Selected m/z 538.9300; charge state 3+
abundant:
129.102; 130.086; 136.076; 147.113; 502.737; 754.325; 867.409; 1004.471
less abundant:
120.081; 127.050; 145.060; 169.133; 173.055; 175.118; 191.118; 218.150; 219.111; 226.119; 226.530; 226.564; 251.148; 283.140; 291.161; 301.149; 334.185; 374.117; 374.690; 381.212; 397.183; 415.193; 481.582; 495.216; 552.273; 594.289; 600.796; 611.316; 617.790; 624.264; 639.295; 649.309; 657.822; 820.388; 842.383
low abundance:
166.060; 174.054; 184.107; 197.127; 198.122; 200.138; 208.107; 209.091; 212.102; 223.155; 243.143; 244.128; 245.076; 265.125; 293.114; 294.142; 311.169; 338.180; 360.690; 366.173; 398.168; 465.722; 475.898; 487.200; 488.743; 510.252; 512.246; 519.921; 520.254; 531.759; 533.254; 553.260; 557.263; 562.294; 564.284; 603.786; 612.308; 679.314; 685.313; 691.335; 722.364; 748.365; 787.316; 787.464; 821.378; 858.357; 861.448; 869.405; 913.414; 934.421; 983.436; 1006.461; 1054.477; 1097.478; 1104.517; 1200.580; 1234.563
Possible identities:
1. GDKNPVHLDEEYAK 99%
Monoisotopic mass: 1613.7686 Da
Mass error: -0.2 ppm
Intensity explained: 74%
Bond coverage: 13 of 13
Protein match: Acyl dehydratase (Ferpe_0542, H9UAY7)
Species: Fervidobacterium pennivorans
Measured neutral mass: 1613.768 Da
Specificity: one end was not made by the enzyme
Order taken from the database: none
Annotation: y1-H2O at 129.102, y1-NH3 at 130.086, immonium Y at 136.076, a2 at 145.060, y1 at 147.113, internal-PV-CO at 169.133, b2 at 173.055, internal-NP-CO at 184.107, internal-PV at 197.127, y2-H2O at 200.138, internal-NP at 212.102, y2 at 218.150, internal-HL-CO at 223.155, internal-KN at 243.143, internal-DK at 244.128, internal-DE at 245.076, internal-HL at 251.148, b3-H2O at 283.140, internal-EY at 293.114, b3 at 301.149, internal-NPV at 311.169, internal-PVH at 334.185, b7-NH3++ at 366.173, internal-DEE at 374.117, b7++ at 374.690, y3 at 381.212, b4-H2O at 397.183, b4-NH3 at 398.168, b4 at 415.193, y12+++ at 481.582, internal-LDEE at 487.200, b9++ at 488.743, b5-NH3 at 495.216, y8++ at 502.737, y4 at 510.252, b5 at 512.246, y13+++ at 519.921, y13+++ iso1 at 520.254, prec-NH3+++ at 533.254, y9++ at 552.273, b10++ at 553.260, internal-PVHLD at 562.294, b6-NH3 at 594.289, y10++ at 600.796, b6 at 611.316, b11++ at 617.790, y5 at 639.295, y11-NH3++ at 649.309, y11++ at 657.822, internal-PVHLDE at 691.335, b7 at 748.365, y6 at 754.325, b8 at 861.448, y7 at 867.409, y8 at 1004.471, y10 at 1200.580, b11 at 1234.563

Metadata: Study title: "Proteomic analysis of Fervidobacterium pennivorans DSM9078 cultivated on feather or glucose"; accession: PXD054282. The biological source of the sample is Fervidobacterium pennivorans DSM 9078. Recorded for this sample: strain: DSM 9078; genome: CP003260. The proteins underwent trypsin digestion. Acquired on Orbitrap Exploris 480.